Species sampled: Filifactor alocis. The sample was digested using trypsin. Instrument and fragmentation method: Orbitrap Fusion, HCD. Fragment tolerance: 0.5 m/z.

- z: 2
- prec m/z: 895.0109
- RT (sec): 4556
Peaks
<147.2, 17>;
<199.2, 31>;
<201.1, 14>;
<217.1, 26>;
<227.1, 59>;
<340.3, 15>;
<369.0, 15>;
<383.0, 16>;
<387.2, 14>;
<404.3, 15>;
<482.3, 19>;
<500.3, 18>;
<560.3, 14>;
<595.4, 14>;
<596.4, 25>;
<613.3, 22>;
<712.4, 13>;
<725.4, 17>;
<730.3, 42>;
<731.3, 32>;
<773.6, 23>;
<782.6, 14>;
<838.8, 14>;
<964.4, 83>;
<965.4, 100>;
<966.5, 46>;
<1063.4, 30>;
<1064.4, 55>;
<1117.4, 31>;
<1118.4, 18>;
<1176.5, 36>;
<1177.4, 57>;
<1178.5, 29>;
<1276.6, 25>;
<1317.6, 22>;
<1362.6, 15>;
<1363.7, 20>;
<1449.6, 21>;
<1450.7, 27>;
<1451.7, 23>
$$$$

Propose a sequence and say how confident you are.
#1 ILLSSVIVPHPDIEEK (high)

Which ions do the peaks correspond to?
y1	147.2
a2	199.2
b2	227.1
b3	340.3
y3-H2O	387.2
b6-H2O	595.4
b6	613.3
y13++	725.4
y6	730.3
y8	964.4
y9	1063.4
y10	1176.5
y12	1362.6
y13	1449.6